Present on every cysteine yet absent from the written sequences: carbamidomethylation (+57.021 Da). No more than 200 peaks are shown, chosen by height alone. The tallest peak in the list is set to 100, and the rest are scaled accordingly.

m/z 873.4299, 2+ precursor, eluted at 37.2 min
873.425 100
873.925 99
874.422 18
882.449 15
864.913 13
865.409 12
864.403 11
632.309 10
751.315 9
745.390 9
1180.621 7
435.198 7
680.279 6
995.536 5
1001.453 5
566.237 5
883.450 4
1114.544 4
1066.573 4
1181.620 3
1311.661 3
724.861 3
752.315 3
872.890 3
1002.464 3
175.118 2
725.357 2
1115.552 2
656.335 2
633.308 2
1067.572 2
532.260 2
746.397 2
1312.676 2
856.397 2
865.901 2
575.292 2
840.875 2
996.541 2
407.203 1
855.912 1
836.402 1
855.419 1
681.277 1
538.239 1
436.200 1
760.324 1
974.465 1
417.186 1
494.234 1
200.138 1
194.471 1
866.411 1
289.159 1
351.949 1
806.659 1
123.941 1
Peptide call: LN[Ammonia-loss]SHMNALHLGSQANR - leaning, 70%
Measured neutral mass: 1744.845 Da
Ions assigned: 175.118 y1 +R, 289.159 y2 +N, 575.292 y5 +SQA, 632.309 y6 +G, 745.390 y7 +L, 882.449 y8 +H, 995.536 y9 +L, 1066.573 y10 +A, 1180.621 y11 +N, 1311.661 y12 +M, 656.335 y12^2, 724.861 y13^2 +H, 435.198 b4, 566.237 b5 +M, 680.279 b6 +N, 751.315 b7 +A, 864.403 b8 +L, 1001.453 b9 +H, 1114.544 b10 +L, 417.186 b4-18, 407.203 a4, 538.239 a5, 836.402 a8, 864.913 parent-17^2, 873.425 parent^2, 436.200 b4 isotope, 633.308 y6 isotope, 681.277 b6 isotope, 725.357 y13^2 isotope, 746.397 y7 isotope, 752.315 b7 isotope, 865.409 parent-17^2 isotope, 873.925 parent^2 isotope, 874.422 parent^2 2nd isotope, 883.450 y8 isotope, 996.541 y9 isotope, 1002.464 b9 isotope, 1067.572 y10 isotope, 1115.552 b10 isotope, 1181.620 y11 isotope

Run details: Sample species: Homo sapiens. For digestion, trypsin was used. Tandem mass spectra were obtained on Q Exactive by means of HCD fragmentation.